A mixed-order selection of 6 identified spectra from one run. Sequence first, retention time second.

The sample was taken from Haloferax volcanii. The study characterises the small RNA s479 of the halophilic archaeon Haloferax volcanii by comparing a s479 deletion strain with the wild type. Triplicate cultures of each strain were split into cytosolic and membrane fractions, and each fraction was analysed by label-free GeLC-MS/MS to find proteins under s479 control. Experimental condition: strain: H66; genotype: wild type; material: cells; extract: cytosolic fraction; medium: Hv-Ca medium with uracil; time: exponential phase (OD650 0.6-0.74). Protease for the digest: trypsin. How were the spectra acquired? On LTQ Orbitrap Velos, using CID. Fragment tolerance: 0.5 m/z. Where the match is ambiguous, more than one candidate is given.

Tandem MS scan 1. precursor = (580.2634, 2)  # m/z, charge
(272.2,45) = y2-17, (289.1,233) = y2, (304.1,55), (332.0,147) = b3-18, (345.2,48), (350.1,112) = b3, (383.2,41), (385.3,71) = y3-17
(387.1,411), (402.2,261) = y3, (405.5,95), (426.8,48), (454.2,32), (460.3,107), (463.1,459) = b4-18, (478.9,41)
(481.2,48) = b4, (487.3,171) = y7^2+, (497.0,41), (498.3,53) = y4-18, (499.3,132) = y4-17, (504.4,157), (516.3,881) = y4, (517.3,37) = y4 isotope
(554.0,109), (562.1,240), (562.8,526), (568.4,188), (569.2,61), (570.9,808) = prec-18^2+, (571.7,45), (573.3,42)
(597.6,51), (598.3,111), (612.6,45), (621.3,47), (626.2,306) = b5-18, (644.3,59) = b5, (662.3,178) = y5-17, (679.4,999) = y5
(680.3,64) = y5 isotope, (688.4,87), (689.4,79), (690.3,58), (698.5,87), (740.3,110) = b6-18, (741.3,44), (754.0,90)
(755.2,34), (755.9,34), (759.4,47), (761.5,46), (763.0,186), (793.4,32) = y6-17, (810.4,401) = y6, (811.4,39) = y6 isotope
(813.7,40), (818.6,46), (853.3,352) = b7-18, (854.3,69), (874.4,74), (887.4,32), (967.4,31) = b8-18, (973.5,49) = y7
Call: EGYMYNLNR (confidence 99%)
Elution time: 39.5 minutes

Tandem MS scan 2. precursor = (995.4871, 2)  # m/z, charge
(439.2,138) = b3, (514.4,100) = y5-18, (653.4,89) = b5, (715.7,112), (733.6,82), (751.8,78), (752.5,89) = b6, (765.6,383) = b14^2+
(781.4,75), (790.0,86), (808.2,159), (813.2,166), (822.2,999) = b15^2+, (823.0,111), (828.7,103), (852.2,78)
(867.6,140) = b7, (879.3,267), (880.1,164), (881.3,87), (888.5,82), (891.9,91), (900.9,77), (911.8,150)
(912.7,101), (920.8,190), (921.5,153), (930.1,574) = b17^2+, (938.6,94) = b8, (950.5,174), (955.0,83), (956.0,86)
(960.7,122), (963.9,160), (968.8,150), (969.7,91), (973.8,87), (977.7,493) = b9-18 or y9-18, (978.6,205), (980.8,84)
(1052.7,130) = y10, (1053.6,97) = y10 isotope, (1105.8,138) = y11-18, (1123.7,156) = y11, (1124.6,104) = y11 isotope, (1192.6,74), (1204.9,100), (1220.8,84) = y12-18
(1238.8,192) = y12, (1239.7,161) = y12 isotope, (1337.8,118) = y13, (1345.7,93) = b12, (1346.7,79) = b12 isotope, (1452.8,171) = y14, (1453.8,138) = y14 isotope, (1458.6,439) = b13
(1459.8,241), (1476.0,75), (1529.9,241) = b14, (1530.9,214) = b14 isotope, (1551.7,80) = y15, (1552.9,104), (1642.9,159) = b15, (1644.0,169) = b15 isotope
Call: M[+15.9949]YQVDVDAGNHVLALDTI (confidence 99%)
Elution time: 75.3 minutes

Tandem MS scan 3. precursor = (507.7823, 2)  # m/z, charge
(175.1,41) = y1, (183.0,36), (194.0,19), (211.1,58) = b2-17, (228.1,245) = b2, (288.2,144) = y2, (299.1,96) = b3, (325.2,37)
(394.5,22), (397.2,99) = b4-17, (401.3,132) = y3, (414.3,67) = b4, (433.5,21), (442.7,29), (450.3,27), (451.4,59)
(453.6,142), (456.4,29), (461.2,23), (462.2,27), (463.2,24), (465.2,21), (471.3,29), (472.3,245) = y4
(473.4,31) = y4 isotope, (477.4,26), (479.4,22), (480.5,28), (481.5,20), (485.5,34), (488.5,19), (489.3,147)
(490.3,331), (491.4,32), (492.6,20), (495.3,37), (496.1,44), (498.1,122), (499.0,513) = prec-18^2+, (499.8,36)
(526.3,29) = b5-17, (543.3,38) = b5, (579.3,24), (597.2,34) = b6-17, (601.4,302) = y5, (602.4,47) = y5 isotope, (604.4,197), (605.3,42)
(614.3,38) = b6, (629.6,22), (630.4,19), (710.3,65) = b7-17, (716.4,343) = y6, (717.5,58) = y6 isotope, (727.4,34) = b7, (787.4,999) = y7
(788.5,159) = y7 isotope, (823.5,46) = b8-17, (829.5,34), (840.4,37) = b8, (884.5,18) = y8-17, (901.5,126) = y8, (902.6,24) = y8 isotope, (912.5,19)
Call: LNADEALLR (confidence 99%)
Elution time: 39.5 minutes

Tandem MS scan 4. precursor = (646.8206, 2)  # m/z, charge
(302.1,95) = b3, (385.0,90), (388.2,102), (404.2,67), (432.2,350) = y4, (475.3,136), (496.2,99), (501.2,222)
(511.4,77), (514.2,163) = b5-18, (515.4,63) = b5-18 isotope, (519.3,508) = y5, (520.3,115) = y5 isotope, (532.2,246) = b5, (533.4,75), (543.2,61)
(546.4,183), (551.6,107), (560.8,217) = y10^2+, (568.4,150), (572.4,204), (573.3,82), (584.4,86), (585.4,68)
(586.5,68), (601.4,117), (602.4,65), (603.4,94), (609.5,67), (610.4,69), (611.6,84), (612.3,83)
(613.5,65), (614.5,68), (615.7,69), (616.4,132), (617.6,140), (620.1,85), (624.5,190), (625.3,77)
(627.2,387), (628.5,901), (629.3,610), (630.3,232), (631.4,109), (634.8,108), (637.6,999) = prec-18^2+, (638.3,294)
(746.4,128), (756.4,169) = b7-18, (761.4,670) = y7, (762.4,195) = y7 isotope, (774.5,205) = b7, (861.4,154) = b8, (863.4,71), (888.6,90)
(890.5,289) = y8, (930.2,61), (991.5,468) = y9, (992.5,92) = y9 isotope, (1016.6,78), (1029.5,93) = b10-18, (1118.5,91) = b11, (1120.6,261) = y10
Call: TAETELESSVAR (confidence 99%)
Elution time: 35.2 minutes

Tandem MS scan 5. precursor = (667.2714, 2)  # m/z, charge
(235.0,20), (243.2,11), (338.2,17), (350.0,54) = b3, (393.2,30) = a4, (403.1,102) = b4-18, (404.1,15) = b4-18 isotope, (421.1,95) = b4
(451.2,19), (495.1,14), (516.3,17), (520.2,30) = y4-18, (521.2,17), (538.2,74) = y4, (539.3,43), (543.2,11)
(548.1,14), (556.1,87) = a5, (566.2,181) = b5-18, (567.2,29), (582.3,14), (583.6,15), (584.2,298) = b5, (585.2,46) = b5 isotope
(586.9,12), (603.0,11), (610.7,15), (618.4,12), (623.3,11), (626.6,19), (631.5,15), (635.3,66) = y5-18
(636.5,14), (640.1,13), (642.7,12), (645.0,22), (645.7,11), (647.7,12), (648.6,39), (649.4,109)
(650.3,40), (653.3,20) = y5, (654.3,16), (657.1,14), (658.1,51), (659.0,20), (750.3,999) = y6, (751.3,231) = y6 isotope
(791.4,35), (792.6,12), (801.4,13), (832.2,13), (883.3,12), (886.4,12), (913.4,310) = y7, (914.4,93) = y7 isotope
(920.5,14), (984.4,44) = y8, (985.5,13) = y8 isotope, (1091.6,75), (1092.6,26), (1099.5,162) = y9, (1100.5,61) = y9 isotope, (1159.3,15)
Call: SM[+15.9949]DAYPDSFER (confidence 99%)
Elution time: 36.0 minutes

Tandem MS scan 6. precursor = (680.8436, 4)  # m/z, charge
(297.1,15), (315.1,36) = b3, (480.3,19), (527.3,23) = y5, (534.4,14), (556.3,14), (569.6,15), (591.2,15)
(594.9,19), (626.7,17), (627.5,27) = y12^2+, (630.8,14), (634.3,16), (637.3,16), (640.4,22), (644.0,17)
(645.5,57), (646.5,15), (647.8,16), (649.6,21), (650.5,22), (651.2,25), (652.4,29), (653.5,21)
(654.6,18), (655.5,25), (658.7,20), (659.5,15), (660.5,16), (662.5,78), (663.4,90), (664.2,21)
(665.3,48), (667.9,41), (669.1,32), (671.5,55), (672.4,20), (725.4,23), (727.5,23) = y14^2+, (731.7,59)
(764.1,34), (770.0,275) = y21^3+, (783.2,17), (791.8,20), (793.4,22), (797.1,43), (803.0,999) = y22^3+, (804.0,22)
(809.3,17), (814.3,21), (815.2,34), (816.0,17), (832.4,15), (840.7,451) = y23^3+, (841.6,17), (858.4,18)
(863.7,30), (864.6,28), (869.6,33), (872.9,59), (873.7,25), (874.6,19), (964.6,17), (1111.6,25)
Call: NSIVDEETHIESLDLSNALIGAHSR (confidence 99%)
Elution time: 77.7 minutes